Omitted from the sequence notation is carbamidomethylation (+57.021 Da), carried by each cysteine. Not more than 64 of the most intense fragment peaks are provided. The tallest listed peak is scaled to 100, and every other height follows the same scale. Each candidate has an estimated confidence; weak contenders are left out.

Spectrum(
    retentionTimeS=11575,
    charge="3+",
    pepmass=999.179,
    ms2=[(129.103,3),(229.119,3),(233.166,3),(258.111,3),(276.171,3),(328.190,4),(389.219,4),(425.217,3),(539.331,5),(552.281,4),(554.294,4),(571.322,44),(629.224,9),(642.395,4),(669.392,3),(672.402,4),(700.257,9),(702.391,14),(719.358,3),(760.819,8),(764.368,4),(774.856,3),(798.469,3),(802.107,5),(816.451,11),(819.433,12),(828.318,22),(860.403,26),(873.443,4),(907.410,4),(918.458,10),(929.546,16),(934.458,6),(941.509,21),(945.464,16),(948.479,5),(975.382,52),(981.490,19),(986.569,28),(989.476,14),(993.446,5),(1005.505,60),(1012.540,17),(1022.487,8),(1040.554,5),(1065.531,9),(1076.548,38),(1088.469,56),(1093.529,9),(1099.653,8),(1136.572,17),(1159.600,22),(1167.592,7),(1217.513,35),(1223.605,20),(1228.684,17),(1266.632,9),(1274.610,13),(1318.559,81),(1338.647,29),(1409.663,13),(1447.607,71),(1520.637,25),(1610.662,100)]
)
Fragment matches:
y(1)-H2O+	129.10
y(6)-NH3++	328.19
b(6)+	642.40
y(6)+	672.40
b(8)+	816.45
y(7)+	819.43
b(9)+	929.55
y(9)-CH4SO+	941.51
y(8)+	948.48
b(10)+	986.57
y(9)+	1005.51
y(10)-CH4SO+	1012.54
y(10)+	1076.55
b(11)+	1099.65
y(11)-CH4SO+	1159.60
y(11)+	1223.61
b(12)+	1228.68
y(24)-H2O++	1266.63
b(24)-H2O++	1274.61
y(12)+	1338.65
y(13)+	1409.66
Putative IDs:
- VAFKPVSSIGLEQETADFAGEM[Oxidation]NQLAVK: 99%
PTMs: oxidation on M22
Molecular formula: C132H211N33O44S
Monoisotopic mass: 2994.5008 Da
Precursor neutral mass: 2994.515 Da

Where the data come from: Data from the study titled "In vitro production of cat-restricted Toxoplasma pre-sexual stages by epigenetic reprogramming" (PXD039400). The study covers Homo sapiens and Toxoplasma gondii RH. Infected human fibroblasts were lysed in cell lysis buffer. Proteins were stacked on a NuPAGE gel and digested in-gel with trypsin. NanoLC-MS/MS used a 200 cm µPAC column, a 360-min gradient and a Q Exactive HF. Sample conditions: strain: RH AP2XII-1 mAID / AP2XI-2 mAID; material: infected human foreskin fibroblast cells; genotype: AP2XII-1 and AP2XI-2 conditional double knockdown (auxin-inducible degron); treatment: indole-3-acetic acid (AP2 depletion); time: 48 h; medium: DMEM with 10% fetal bovine serum. Digest: trypsin. Acquired on Q Exactive HF.